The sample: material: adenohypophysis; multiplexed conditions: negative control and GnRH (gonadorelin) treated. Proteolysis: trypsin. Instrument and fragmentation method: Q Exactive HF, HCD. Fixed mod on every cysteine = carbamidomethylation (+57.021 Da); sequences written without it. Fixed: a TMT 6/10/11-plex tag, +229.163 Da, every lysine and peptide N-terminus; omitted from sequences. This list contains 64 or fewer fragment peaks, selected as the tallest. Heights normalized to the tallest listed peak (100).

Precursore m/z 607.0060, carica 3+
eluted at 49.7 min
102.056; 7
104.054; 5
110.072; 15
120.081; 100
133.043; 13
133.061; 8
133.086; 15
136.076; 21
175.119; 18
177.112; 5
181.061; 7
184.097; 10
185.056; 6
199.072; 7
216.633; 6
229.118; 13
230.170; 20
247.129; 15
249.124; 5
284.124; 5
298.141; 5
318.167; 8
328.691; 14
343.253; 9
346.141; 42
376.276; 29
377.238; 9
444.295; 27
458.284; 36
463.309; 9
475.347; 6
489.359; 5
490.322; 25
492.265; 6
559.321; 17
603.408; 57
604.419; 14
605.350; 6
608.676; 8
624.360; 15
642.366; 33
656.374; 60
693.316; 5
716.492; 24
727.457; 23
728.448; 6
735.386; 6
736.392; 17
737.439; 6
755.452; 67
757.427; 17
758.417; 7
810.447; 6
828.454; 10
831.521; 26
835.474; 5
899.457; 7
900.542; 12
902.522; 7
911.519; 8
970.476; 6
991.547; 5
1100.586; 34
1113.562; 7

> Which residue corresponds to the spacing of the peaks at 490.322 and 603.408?
The gap comes to 113.086. The residue that fits is leucine or isoleucine (L/I), residue mass 113.084.

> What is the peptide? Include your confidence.
1. FILLDCATPDAVVR - 99%

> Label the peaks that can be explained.
y1 +R = 175.119, y4 +AVV = 444.295, y5 +D = 559.321, y6 +P = 656.374, y6(2+) = 328.691, y7 +T = 757.427, y8 +A = 828.454, b1 +F = 377.238, b2 +I = 490.322, b3 +L = 603.408, b4 +L = 716.492, b5 +D = 831.521, b6 +C = 991.547, y8-H2O = 810.447, y9-H2O = 970.476, int PDA = 284.124, imm(F) = 120.081, imm(C(cam)) = 133.043, tag ion = 230.170